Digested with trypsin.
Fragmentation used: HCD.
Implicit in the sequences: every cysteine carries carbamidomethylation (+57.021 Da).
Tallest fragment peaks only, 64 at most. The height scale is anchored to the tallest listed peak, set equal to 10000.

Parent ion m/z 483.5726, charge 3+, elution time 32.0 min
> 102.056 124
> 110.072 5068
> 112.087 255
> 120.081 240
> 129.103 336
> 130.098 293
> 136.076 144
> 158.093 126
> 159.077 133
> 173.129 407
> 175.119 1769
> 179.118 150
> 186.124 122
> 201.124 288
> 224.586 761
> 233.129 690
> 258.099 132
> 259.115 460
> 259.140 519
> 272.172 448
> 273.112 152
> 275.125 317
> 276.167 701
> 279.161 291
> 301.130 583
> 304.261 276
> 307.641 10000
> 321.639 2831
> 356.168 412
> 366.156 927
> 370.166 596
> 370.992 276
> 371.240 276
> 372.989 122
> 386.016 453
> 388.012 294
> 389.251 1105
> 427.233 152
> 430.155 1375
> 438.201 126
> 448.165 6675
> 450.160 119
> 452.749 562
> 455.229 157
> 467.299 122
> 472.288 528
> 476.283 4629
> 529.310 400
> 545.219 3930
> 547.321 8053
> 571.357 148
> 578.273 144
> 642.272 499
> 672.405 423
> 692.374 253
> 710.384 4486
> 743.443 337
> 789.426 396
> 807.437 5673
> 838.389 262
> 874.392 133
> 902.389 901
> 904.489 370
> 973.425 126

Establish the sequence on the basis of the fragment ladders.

Precursor neutral mass is 1447.696 Da (m/z 483.5726, charge state 3+).

y series, C-terminal residue first, counted from water plus a proton (19.018):
y1 175.119: +156.101 = R
y2 276.167: +101.048 = T
y3 389.251: +113.084 = L/I
y4 476.283: +87.032 = S
y5 547.321: +71.038 = A
y6 710.384: +163.063 = Y
y7 807.437: +97.053 = P
y8 904.489: +97.052 = P
The gap from the last y ion to the whole peptide (MH+) is 544.21, which corresponds to an open gap

The b series is read from the N-terminus and starts from a proton (1.007):
b2 301.130: +300.123 = perhaps H + Y, or N + W (order unknown)
b3 448.165: +147.035 = M(+15.99)
b4 545.219: +97.054 = P
b5 642.272: +97.053 = P
b7 902.389: +260.117 = perhaps L/I + M(+15.99), or P + Y (order unknown)
b8 973.425: +71.036 = A

Putting the steps together: [300.123]M[Oxidation]PPPYASLTR. This is not a full sequence. Mass does not tell L from I, so L stands for either.

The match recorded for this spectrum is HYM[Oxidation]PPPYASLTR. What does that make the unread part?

HY accounts for the 300.123 gap (calc. 300.122).
Total: 1447.692 Da calculated, 1447.696 Da from the precursor.

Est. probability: 99%
Assignments: 175.119: y1, 276.167: y2, 389.251: y3, 476.283: y4, 547.321: y5, 710.384: y6, 807.437: y7, 904.489: y8, 452.749: y8^2+, 301.130: b2, 448.165: b3, 224.586: b3^2+, 545.219: b4, 273.112: b4^2+, 642.272: b5, 321.639: b5^2+, 370.166: b6^2+, 902.389: b7, 973.425: b8, 158.093: y1-NH3, 259.140: y2-NH3, 371.240: y3-H2O, 186.124: y3-H2O^2+, 529.310: y5-H2O, 692.374: y6-H2O, 789.426: y7-H2O, 430.155: b3-H2O, 838.389: b7-CH4SO, 578.273: b10-H2O^2+, 874.392: a7, 159.077: internal AS, 173.129: internal SL-CO, 201.124: internal SL, 455.229: internal PPPY, 110.072: immonium H, 112.087: immonium R-NH3, 136.076: immonium Y